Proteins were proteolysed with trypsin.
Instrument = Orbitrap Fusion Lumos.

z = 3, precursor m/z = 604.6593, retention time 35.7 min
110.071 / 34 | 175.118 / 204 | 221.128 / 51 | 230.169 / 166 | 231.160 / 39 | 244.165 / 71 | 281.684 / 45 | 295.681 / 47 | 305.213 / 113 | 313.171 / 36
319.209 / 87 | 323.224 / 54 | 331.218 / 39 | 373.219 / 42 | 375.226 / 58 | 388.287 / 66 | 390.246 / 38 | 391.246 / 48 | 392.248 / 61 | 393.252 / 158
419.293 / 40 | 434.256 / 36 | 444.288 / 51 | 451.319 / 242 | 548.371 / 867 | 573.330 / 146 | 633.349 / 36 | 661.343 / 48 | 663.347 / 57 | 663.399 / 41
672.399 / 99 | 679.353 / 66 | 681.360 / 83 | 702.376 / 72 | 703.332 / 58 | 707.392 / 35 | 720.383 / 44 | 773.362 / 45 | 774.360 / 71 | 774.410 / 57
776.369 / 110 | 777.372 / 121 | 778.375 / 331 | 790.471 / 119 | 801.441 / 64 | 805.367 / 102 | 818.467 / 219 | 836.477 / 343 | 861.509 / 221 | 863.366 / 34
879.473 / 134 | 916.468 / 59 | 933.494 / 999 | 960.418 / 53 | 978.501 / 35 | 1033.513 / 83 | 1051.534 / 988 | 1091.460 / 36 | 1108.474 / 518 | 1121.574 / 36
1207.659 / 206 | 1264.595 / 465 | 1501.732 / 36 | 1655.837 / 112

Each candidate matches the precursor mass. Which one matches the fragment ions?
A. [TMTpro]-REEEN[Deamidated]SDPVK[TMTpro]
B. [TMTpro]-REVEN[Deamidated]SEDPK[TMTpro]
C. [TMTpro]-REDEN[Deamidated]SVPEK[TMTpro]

B, that is, [TMTpro]-REVEN[Deamidated]SEDPK[TMTpro].

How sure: high
Explained peaks: b1²⁺ 231.160, b2²⁺ 295.681, cleaved tag 305.213, y1 451.319, y2 548.371, b2-NH3 573.330, y3 663.399, b3-NH3 672.399, a4 790.471, b4-NH3 801.441, b4 818.467, y5 879.473, b5-NH3 916.468, b5 933.494, b8 1264.595